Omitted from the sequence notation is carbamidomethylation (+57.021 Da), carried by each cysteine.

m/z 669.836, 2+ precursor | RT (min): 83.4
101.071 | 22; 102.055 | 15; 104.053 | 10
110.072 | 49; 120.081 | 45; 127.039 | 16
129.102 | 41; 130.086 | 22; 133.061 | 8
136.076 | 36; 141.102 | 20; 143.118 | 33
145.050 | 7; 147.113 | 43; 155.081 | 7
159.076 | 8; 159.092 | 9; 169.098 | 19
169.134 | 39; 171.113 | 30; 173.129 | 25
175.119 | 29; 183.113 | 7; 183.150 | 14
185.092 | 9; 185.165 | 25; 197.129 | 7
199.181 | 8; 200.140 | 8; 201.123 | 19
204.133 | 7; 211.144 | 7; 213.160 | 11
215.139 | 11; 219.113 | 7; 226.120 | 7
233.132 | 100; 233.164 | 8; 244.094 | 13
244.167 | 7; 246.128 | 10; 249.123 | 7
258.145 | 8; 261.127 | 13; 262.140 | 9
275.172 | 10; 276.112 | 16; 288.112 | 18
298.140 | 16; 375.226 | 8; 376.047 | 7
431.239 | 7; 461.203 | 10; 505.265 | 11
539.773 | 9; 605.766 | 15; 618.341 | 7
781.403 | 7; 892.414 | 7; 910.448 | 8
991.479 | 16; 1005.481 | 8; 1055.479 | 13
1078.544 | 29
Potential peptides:
1. M(ox)IPAEYITEGAK: 99%
PTMs: oxidation on M1; Formula: C59H95N13O20S; Calculated mass: 1337.6537 Da; Share of listed intensity explained: 40%; Protein's organism: Caenorhabditis elegans; Order taken from the database: M1-I2, P3-A4, T8-E9, G10-A11
Fragment matches:
a2+ 233.132
y1+ 147.113
y1-H2O+ 129.102
Imm-Y 136.076
y10+ 1078.544
y1-NH3+ 130.086
y2-NH3+ 201.123
PAE internal 298.140
Imm-E 102.055
b2+ 261.127
y5+ 505.265
PAEY internal 461.203
Imm-M 104.053
y3+ 275.172
y10++ 539.773
y2-H2O+ 200.140
y3-NH3+ 258.145
y8+ 910.448
b2-CH4SO+ 197.129
y6+ 618.341
y7+ 781.403

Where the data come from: The study's record names Caenorhabditis elegans and Homo sapiens. Proteins were digested with trypsin. The instrument was Q Exactive HF, and the fragmentation method was HCD.